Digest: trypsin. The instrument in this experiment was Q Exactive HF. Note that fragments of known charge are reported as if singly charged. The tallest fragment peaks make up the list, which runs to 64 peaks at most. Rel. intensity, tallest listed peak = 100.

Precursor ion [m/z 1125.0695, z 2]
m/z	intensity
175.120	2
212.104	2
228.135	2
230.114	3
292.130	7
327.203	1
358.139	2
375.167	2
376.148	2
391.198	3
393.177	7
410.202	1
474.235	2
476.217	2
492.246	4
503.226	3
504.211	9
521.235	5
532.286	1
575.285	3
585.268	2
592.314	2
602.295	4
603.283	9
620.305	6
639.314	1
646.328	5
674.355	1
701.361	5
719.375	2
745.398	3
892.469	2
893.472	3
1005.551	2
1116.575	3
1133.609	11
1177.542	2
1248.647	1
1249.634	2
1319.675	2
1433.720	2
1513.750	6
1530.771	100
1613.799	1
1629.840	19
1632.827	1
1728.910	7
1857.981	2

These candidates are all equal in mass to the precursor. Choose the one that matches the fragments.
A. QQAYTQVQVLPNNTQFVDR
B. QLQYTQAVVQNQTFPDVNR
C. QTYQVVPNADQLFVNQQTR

C fits best.

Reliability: near certain
Identified fragments: 175.12 y1, 212.10 b2-18, 228.14 int QV, 230.11 b2, 292.13 int YQ, 327.20 int QVV, 375.17 b3-18, 376.15 b3-17, 391.20 int YQV, 393.18 b3, 492.25 int TYQV, 503.23 b4-18, 504.21 b4-17, 521.24 b4, 532.29 y4, 592.31 a5, 602.30 b5-18, 603.28 b5-17, 620.31 b5, 639.31 int PNADQL, 646.33 y5, 701.36 b6-18, 719.38 b6, 745.40 y6, 892.47 y7, 1005.55 y8, 1133.61 y9, 1248.65 y10, 1319.68 y11, 1433.72 y12, 1513.75 y13-17, 1530.77 y13, 1629.84 y14, 1728.91 y15